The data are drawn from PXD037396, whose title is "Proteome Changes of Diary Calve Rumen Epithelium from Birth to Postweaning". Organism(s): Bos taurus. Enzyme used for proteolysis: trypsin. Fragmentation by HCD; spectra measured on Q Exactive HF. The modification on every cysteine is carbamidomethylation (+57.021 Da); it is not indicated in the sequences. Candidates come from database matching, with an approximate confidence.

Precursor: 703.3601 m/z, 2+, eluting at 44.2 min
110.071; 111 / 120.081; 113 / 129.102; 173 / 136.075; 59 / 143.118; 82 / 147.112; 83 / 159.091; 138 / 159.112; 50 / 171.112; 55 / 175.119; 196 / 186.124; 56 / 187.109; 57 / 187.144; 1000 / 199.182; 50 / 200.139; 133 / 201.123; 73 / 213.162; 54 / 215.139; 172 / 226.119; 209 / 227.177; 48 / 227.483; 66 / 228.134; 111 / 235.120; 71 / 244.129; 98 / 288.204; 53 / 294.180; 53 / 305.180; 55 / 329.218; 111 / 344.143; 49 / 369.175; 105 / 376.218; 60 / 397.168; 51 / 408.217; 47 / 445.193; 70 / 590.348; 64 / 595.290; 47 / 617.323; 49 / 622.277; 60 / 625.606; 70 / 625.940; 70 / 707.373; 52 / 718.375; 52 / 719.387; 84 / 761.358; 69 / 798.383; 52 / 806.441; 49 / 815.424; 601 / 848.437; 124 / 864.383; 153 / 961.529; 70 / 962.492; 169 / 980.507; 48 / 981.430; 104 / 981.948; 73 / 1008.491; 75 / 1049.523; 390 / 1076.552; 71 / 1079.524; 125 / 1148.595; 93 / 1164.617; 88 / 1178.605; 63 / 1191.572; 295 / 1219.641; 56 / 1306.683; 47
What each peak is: [(120.081, "Imm-F"), (159.112, "a2"), (175.119, "y1"), (187.109, "b2"), (226.119, "b3-H2O"), (244.129, "b3"), (288.204, "y2"), (408.217, "y7^2"), (617.323, "y5"), (718.375, "y6"), (815.424, "y7"), (962.492, "y8"), (1049.523, "y9"), (1219.641, "y11"), (1306.683, "y12")]
Proposed peptides: {"VSGISFPTAEELR": "strong, 90%"}
Mods: none
Monoisotopic mass: 1404.7249 Da
Precursor mass error: -13.7 ppm
Bond coverage: 10 of 12
Observed mass: 1404.706 Da